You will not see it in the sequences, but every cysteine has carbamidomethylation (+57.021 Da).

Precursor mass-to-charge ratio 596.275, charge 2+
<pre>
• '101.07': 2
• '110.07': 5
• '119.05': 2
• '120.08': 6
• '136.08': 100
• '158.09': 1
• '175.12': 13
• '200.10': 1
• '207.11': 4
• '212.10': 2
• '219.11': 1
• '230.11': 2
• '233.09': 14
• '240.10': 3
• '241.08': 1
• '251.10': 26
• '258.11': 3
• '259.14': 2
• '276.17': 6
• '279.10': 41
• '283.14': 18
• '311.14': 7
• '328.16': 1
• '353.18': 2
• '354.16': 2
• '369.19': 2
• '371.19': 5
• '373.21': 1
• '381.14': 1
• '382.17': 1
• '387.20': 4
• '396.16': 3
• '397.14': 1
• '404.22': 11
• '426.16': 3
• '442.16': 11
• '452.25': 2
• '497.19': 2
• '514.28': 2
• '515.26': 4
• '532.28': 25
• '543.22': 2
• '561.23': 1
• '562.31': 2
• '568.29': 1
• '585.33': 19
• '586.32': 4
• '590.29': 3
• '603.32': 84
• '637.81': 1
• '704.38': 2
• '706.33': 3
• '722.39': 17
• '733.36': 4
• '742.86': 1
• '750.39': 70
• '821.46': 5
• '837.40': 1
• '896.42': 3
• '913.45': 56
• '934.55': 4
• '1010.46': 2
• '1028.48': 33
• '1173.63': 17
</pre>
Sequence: YDYFAQQTR
ID confidence: 0.99
PTMs: none
Molecular formula: C54H74N14O17
Explained intensity: 80%
Bonds covered: 8 of 8
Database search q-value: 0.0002
Ion assignments: 175.12 [y(1)]; 276.17 [y(2)]; 404.22 [y(3)]; 532.28 [y(4)]; 603.32 [y(5)]; 750.39 [y(6)]; 913.45 [y(7)]; 1028.48 [y(8)]; 279.10 [b(2)]; 442.16 [b(3)]; 158.09 [y(1)-NH3]; 259.14 [y(2)-NH3]; 387.20 [y(3)-NH3]; 515.26 [y(4)-NH3]; 733.36 [y(6)-NH3]; 896.42 [y(7)-NH3]; 1010.46 [y(8)-H2O]; 251.10 [a(2)]; 200.10 [AQ internal]; 212.10 [QT-H2O internal]; 219.11 [FA internal]; 230.11 [QT internal]; 283.14 [YF-CO internal]; 311.14 [YF internal]; 328.16 [AQQ internal]; 382.17 [YFA internal]; 426.16 [DYF internal]; 101.07 [immonium Q]; 120.08 [immonium F]; 136.08 [immonium Y]

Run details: Digestion protease: trypsin. Spectra were acquired on Orbitrap Fusion Lumos.